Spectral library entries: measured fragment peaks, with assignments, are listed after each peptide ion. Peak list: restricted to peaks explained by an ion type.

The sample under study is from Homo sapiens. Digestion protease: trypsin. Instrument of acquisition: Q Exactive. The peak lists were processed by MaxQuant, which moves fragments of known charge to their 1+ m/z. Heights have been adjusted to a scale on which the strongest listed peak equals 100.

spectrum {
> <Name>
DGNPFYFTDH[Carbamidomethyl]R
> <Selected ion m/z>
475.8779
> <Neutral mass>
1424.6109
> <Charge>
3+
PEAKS
- [110.0716, 7] imm. H
- [112.0873, 4] imm. R-NH3
- [120.0809, 71] imm. F
- [136.0757, 39] imm. Y
- [145.0611, 28] a2
- [173.0557, 20] b2
- [175.1183, 25] y1
- [185.1032, 13] y2 2+
- [259.1079, 7] a3
- [269.0880, 8] b3-H2O
- [287.0992, 6] b3
- [366.6734, 5] y5 2+
- [369.1986, 100] y2
- [380.5142, 6] y8 3+
- [484.2268, 7] y3
- [585.2767, 23] y4
- [732.3438, 36] y5
- [895.4036, 71] y6
- [1042.4766, 19] y7
- [1139.5214, 23] y8
}
Reliability: strong